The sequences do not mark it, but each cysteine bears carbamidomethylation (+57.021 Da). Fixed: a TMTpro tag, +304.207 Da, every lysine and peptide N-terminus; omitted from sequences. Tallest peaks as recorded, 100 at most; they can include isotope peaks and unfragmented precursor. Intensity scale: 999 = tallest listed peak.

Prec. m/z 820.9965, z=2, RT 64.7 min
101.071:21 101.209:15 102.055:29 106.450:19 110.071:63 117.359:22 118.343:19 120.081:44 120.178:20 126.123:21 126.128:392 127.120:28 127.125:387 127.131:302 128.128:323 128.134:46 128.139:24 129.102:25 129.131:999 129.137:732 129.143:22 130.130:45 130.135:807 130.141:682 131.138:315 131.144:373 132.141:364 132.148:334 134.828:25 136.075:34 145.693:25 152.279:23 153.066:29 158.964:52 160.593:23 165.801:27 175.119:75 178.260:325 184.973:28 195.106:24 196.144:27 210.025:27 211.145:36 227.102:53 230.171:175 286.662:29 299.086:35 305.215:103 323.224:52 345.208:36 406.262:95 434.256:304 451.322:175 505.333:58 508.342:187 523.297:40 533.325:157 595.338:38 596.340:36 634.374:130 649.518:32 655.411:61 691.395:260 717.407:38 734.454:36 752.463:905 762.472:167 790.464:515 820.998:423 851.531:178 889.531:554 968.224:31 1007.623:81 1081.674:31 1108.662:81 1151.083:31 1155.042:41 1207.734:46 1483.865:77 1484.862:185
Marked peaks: 129.131 (tag reporter); 752.463 (y4); 130.135 (tag reporter); 129.137 (tag reporter); 130.141 (tag reporter); 889.531 (b6); 790.464 (b5); 820.998 (prec^2); 126.128 (tag reporter); 127.125 (tag reporter); 131.144 (tag reporter); 132.141 (tag reporter); 132.148 (tag reporter); 128.128 (tag reporter); 131.138 (tag reporter); 434.256 (b1); 127.131 (tag reporter); 691.395 (b4); 508.342 (y2); 851.531 (y5); 451.322 (y1); 762.472 (a5); 533.325 (b2); 634.374 (b3); 305.215 (whole tag); 406.262 (a1); 1108.662 (y8); 1007.623 (y7); 655.411 (y3); 505.333 (a2); 128.134 (tag reporter); 1207.734 (y9); 130.130 (tag reporter); 120.081 (imm(F)); 734.454 (y4-H2O); 102.055 (imm(E)); 127.120 (tag reporter); 128.139 (tag reporter); 129.143 (tag reporter); 126.123 (tag reporter)
Possible identities:
1. EVTGVVPFGK | 0.99
PTMs: only the fixed ones | Elemental formula: C64[13C]14H127N13[15N]4O20 | Calculated monoisotopic mass: 1639.9794 Da | Precursor error: -0.6 ppm | Bond coverage: 9 of 9 | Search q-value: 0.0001 | From protein: Sterol 26-hydroxylase, mitochondrial (Cyp27a1, Q9DBG1) | Position in protein: 366-375 | Measured neutral mass: 1639.978 Da | Stretches of unproven order: none

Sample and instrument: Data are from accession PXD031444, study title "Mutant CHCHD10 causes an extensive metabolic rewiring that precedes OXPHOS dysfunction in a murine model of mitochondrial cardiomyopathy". Taxonomy: Mus musculus. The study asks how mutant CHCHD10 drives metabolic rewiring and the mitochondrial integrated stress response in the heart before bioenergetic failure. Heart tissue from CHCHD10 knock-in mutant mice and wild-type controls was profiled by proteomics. Conditions of this sample: material: heart. Proteins were cut into peptides with trypsin. The measurements used Orbitrap Fusion Lumos as the mass spectrometer and HCD for fragmentation.